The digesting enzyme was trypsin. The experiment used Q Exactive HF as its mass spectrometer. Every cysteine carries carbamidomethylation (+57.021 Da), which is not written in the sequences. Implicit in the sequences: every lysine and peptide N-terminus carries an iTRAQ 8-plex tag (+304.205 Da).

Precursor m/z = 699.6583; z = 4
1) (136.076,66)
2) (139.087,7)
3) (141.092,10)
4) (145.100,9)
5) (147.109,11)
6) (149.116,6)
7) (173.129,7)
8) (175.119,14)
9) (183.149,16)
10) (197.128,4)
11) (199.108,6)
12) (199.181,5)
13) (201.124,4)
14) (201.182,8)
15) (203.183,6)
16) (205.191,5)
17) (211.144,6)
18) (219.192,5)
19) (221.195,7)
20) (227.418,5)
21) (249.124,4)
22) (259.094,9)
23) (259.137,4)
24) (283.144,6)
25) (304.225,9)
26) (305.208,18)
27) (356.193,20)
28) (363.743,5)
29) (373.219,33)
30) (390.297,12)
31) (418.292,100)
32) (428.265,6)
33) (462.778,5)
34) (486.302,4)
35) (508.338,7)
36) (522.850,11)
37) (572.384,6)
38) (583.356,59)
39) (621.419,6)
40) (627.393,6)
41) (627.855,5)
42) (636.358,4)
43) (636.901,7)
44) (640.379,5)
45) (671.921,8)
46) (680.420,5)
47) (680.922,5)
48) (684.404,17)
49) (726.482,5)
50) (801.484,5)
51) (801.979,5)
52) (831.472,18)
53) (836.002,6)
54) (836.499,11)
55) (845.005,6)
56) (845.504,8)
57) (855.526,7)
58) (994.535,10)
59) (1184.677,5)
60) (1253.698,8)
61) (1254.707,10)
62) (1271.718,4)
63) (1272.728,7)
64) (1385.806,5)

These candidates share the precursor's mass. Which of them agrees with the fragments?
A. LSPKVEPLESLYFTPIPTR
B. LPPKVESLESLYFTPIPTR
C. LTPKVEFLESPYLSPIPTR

Choose B, LPPKVESLESLYFTPIPTR. Matched b and y ions stand at 11 for A, 14 for B and 5 for C.

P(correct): 99%
Peak labels: [(136.076, "imm Y"), (173.129, "internal SL-CO"), (175.119, "y1"), (183.149, "internal PI-CO"), (199.108, "internal TP"), (201.124, "internal SL"), (211.144, "internal PI"), (249.124, "internal FT"), (259.137, "y2-NH3"), (356.193, "y3-NH3"), (373.219, "y3"), (390.297, "a1"), (418.292, "b1"), (486.302, "y4"), (522.850, "b4²⁺"), (572.384, "b5²⁺"), (583.356, "y5"), (636.901, "b6²⁺"), (671.921, "b7-NH3²⁺"), (680.420, "b7²⁺"), (680.922, "b7²⁺ M+1"), (684.404, "y6"), (726.482, "internal PPKV"), (801.484, "b9²⁺"), (801.979, "b9²⁺ M+1"), (831.472, "y7"), (836.002, "b10-H2O²⁺"), (836.499, "b10-NH3²⁺"), (845.005, "b10²⁺"), (845.504, "internal PKVES"), (855.526, "internal PPKVE"), (994.535, "y8")]